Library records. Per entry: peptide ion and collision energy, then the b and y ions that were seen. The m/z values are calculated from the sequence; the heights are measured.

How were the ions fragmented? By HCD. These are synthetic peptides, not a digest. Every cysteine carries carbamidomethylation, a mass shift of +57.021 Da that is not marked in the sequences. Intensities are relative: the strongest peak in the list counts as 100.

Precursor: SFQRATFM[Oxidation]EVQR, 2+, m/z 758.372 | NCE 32
175.119	100	y1
235.108	19	b2
303.178	16	y2
402.246	58	y3
519.267	33	b4
531.289	20	y4
557.753	11	b9^2
590.305	11	b5
691.352	11	b6
825.392	11	y6
838.421	21	b7
926.440	22	y7
985.456	11	b8
997.477	30	y8
1114.499	26	b9
1213.567	12	b10
1341.626	15	b11

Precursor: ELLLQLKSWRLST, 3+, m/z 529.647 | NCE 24
120.066	2	y1
207.098	1	y2
243.134	7	b2
320.182	1	y3
331.685	1	y5^2
356.218	1	b3
375.201	1	y6^2
439.248	8	y7^2
476.283	2	y4
495.790	27	y8^2
559.819	71	y9^2
616.362	100	y10^2
662.362	2	y5
672.904	70	y11^2
729.446	3	y12^2
734.438	1	b12^2
749.394	11	y6
877.489	2	y7
990.573	1	y8

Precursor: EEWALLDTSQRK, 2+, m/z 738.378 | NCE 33
147.113	39	y1
259.092	39	b2
303.214	4	y2
424.235	5	y7^2
445.172	36	b3
480.777	17	y8^2
516.209	41	b4
516.296	9	y9^2
518.305	17	y4
609.336	37	y10^2
619.352	52	y5
629.293	20	b5
673.857	9	y11^2
734.379	89	y6
847.463	100	y7
960.547	70	y8
1031.584	49	y9
1217.664	12	y10

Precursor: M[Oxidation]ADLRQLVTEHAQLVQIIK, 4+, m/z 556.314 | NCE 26
147.113	10	y1
219.080	13	b2
260.197	6	y2
302.150	4	b5^2
334.107	7	b3
366.179	9	b6^2
422.721	23	b7^2
456.797	6	y8^2
472.255	4	b8^2
501.340	8	y4
525.327	4	y9^2
589.848	5	y10^2
592.688	13	y15^3
600.408	9	y5
617.324	4	b16^3
630.383	52	y16^3
640.372	84	y11^2
655.830	3	b11^2
668.725	100	y17^3
689.906	52	y12^2
692.404	76	y18^3
713.492	8	y6
731.350	6	b6
746.448	11	y13^2
755.378	5	b13^2
810.478	4	y14^2
811.920	7	b14^2
841.551	5	y7
844.435	5	b7
861.454	8	b15^2
912.588	5	y8
925.483	7	b16^2
982.025	5	b17^2

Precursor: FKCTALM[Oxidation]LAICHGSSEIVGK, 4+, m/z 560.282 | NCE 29
147.113	33	y1
204.134	39	y2
276.171	10	b2
303.203	23	y3
304.647	9	b5^2
361.189	8	b6^2
388.711	4	y8^2
416.287	5	y4
434.706	15	b7^2
457.241	14	y9^2
457.575	9	y13^3
491.248	5	b8^2
506.587	7	y14^3
537.249	46	b4
537.256	46	y10^2
544.281	46	y15^3
593.798	44	y11^2
608.281	34	b16^3
608.286	34	b5
629.316	95	y12^2
632.361	10	y6
685.858	100	y13^2
697.685	4	y19^3
698.006	9	b19^3
721.370	44	b6
759.376	42	y14^2
760.365	15	b13^2
776.415	33	y8
815.918	7	y15^2
851.437	8	y16^2
868.406	12	b7
911.918	5	b16^2
913.474	24	y9
1073.504	13	y10

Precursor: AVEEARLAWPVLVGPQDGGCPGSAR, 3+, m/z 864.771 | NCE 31
171.113	13	b2
175.119	21	y1
246.156	5	y2
333.188	9	y3
487.262	52	y5
513.772	17	b9^2
551.241	73	y11^2
562.298	61	b10^2
579.751	29	y12^2
611.833	6	b11^2
629.286	7	y13^2
647.293	10	y6
704.314	13	y7
761.336	53	y8
783.888	6	y16^2
840.457	38	b8
876.363	47	y9
1004.421	14	y10
1026.537	85	b9
1101.474	71	y11
1158.496	100	y12
1222.658	31	b11
1257.564	25	y13
1335.742	27	b12
1370.648	11	y14
1434.810	27	b13
1491.832	22	b14

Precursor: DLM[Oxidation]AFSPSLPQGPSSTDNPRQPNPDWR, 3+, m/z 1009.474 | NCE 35
175.119	13	y1
229.118	6	b2
344.164	3	y5^2
361.198	100	y2
376.154	45	b3
447.191	21	b4
573.278	5	y4
583.297	2	y9^2
594.259	5	b5
640.318	11	y10^2
681.291	3	b6
784.374	8	y6
835.388	2	y14^2
883.914	4	y15^2
912.425	11	y16^2
912.432	11	y7
976.454	3	y17^2
1024.980	41	y18^2
1081.522	5	y19^2
1125.038	4	y20^2
1173.565	40	y21^2
1217.081	24	y22^2
1279.629	9	y10
1290.615	11	y23^2
1326.134	8	y24^2

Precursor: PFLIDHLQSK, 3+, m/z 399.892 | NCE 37
147.113	100	y1
234.145	31	y2
245.128	35	b2
306.677	8	y5^2
358.213	15	b3
362.195	27	b6^2
362.203	27	y3
364.190	6	y6^2
420.732	6	y7^2
475.287	23	y4
477.274	4	y8^2
586.324	4	b5
612.346	20	y5
727.373	26	y6
840.457	15	y7

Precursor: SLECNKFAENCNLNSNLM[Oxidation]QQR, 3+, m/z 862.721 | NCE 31
175.119	47	y1
201.123	78	b2
303.178	40	y2
330.166	22	b3
346.181	3	y5^2
431.236	62	y3
446.719	3	y7^2
475.724	2	b8^2
490.197	9	b4
540.245	4	b9^2
578.271	56	y4
597.266	9	b10^2
604.240	12	b5
677.282	16	b11^2
691.356	35	y5
732.334	23	b6
734.303	4	b12^2
754.341	2	y12^2
790.845	17	b13^2
805.398	34	y6
879.403	39	b7
892.431	73	y7
950.440	35	b8
1006.473	100	y8
1079.483	29	b9
1119.557	20	y9
1128.999	3	y18^2
1193.520	14	y19^2
1193.526	14	b10
1233.600	13	y10
1353.556	4	b11
1393.631	3	y11
1467.599	4	b12
1507.674	3	y12

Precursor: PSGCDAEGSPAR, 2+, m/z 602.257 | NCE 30
175.119	12	y1
185.092	40	b2
242.114	14	b3
343.209	31	y3
402.144	21	b4
487.262	55	y5
517.171	39	b5
553.730	9	y11^2
616.305	43	y6
687.342	59	y7
717.251	15	b7
802.369	51	y8
962.400	15	y9
1019.421	96	y10
1106.453	100	y11

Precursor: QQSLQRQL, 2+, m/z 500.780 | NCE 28
132.102	6	y1
257.124	15	b2
260.160	4	y2
329.206	2	y5^2
344.156	3	b3
371.204	4	b6^2
372.722	2	y6^2
416.262	43	y3
435.233	26	b7^2
436.751	1	y7^2
457.241	2	b4
544.320	75	y4
657.404	25	y5
741.400	4	b6
744.436	100	y6
872.495	6	y7

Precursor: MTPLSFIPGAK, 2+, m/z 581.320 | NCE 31
147.113	13	y1
218.150	4	y2
233.095	19	b2
372.224	100	y4
465.276	78	y9^2
485.308	11	y5
515.800	4	y10^2
632.377	9	y6
719.409	82	y7
832.493	26	y8
929.545	36	y9